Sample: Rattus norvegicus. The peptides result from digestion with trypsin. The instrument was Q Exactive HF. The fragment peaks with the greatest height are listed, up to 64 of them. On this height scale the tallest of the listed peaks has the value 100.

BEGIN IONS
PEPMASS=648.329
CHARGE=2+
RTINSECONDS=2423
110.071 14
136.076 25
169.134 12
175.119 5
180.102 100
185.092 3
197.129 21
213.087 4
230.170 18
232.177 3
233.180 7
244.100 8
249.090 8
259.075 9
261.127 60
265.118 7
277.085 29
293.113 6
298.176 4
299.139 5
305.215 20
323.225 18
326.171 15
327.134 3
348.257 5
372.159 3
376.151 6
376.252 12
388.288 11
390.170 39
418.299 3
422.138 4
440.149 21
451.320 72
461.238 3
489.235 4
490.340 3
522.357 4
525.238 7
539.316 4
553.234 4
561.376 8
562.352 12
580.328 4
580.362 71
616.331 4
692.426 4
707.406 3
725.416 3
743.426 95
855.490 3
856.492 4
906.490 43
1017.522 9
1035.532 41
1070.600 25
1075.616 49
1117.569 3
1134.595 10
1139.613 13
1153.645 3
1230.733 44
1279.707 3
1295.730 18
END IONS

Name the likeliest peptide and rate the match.
1. IM[Oxidation]EYYEK[TMTpro]: 0.99

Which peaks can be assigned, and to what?
y3 = 743.426; y1 = 451.320; y2 = 580.362; b2 = 261.127; y4 = 906.490; y5 = 1035.532; b3 = 390.170; int M[Oxidation]E = 277.085; Y immonium = 136.076; int M[Oxidation]EY = 440.149; b2-CH4SO = 197.129; whole tag = 305.215; b3-CH4SO = 326.171; y2-H2O = 562.352; y5-H2O = 1017.522; int M[Oxidation]E-H2O = 259.075; int M[Oxidation]E-CO = 249.090; a4 = 525.238; int EY-CO = 265.118; int EY = 293.113; int YY-CO = 299.139; b4 = 553.234; b4-CH4SO = 489.235; precursor-CH4SO++ = 616.331; int M[Oxidation]EY-H2O = 422.138; int YY = 327.134; y3-H2O = 725.416; b3-H2O = 372.159

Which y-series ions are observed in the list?
y1, y2, y3, y4 and y5.

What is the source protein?
V-type proton ATPase subunit E 1 (Atp6v1e1, Q6PCU2), residues 53 to 59.

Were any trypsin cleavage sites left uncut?
None present.

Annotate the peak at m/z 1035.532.
m/z 1035.532 corresponds to y5, i.e. the last 5 residues (EYYEK), charge 1+.